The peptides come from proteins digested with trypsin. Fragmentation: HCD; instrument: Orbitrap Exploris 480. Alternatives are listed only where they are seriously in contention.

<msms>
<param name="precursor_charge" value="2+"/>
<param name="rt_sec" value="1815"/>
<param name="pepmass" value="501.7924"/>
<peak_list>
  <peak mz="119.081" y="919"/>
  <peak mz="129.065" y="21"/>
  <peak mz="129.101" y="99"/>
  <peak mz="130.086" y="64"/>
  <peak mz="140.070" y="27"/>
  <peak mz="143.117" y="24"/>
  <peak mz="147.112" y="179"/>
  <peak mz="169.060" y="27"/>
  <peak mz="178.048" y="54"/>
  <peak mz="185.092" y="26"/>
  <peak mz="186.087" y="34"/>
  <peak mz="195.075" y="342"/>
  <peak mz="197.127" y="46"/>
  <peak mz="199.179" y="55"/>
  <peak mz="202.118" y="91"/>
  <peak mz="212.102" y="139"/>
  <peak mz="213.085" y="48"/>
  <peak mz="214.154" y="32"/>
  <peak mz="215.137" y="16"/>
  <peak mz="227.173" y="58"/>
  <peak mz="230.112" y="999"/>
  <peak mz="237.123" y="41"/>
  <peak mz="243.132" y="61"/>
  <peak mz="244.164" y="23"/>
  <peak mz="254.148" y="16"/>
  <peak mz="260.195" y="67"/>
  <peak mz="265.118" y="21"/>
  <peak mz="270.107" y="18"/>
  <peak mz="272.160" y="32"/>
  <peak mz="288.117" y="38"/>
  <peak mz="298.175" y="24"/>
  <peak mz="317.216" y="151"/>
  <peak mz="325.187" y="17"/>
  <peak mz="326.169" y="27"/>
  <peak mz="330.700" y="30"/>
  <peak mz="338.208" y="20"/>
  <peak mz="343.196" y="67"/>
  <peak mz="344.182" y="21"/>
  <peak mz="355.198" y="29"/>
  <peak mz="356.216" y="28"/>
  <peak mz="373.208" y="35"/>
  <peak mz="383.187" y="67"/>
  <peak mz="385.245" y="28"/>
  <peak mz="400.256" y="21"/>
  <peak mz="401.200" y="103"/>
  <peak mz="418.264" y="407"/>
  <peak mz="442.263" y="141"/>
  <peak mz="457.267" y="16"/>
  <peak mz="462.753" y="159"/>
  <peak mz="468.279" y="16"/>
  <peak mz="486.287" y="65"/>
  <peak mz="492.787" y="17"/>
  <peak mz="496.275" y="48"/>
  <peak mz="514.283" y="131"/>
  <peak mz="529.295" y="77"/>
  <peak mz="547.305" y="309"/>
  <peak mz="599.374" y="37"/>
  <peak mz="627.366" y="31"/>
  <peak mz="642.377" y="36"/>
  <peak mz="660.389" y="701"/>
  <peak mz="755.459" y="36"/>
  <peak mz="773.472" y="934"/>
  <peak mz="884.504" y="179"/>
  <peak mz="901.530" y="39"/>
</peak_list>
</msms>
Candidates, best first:
- TQILETGIK (confidence 0.99)
Modifications: none; Molecular formula: C44H79N11O15; Monoisotopic mass: 1001.5757 Da; Backbone bonds with an ion: 8 of 8; Neutral mass: 1001.570 Da; Order taken from the database: none
Marked peaks:
  129.101 y1-H2O
  130.086 y1-NH3
  147.112 y1
  199.179 IL-CO internal
  202.118 a2
  212.102 b2-H2O
  213.085 b2-NH3
  215.137 LE-CO internal
  227.173 IL internal
  230.112 b2
  243.132 LE internal
  254.148 TGI-H2O internal
  260.195 y2
  270.107 ETG-H2O internal
  272.160 TGI internal
  288.117 ETG internal
  317.216 y3
  325.187 b3-H2O
  326.169 b3-NH3
  330.700 y6^2
  338.208 ILE-H2O internal
  343.196 b3
  344.182 LET internal
  356.216 ILE internal
  400.256 y4-H2O
  401.200 LETG internal
  418.264 y4
  442.263 y8-H2O^2
  457.267 ILET internal
  492.787 prec-H2O^2
  529.295 y5-H2O
  547.305 y5
  642.377 y6-H2O
  660.389 y6
  755.459 y7-H2O
  773.472 y7
  884.504 y8-NH3
  901.530 y8